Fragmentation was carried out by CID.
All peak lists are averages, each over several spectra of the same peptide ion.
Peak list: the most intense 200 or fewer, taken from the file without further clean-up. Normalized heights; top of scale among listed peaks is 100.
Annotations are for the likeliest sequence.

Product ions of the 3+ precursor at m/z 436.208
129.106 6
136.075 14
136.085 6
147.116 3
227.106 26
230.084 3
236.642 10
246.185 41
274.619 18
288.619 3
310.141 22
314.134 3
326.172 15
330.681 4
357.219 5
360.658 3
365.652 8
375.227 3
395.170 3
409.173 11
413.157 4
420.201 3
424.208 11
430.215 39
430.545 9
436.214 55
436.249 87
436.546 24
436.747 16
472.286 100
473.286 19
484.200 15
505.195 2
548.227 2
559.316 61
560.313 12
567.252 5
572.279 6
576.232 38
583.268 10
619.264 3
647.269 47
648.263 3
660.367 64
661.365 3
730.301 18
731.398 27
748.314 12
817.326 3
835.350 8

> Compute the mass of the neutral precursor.
The calculation (m/z − 1.00728) × 3 returns 1305.602 Da.

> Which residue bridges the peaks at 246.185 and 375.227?
The difference is 129.042, which corresponds to glutamate (E), residue mass 129.043.

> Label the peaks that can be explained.
147.116 -> y1 +K | 246.185 -> y2 +V | 375.227 -> y3 +E | 472.286 -> y4 +P | 236.642 -> y4^2 | 559.316 -> y5 +S | 660.367 -> y6 +T | 330.681 -> y6^2 | 731.398 -> y7 +A | 572.279 -> y11^2 | 505.195 -> b4 | 576.232 -> b5 +A | 288.619 -> b5^2 | 647.269 -> b6 +A | 748.314 -> b7 +T | 835.350 -> b8 +S | 129.106 -> y1-18 | 357.219 -> y3-18 | 583.268 -> b6-64 | 730.301 -> b7-18 | 365.652 -> b7-18^2 | 817.326 -> b8-18 | 409.173 -> b8-18^2 | 548.227 -> a5 | 619.264 -> a6 | 430.215 -> precursor-18^3 | 436.214 -> precursor^3 | 227.106 -> internal PE | 314.134 -> internal SPE | 326.172 -> internal PEV | 136.075 -> imm(Y) | 430.545 -> precursor-18^3 isotope | 436.546 -> precursor^3 isotope | 473.286 -> y4 isotope | 560.313 -> y5 isotope | 648.263 -> b6 isotope | 661.365 -> y6 isotope

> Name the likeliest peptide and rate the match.
YM(+15.99)HGAATSPEVK (confidence 0.99)

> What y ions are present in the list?
y1, y2, y3, y4, y5, y6, y7 and y11.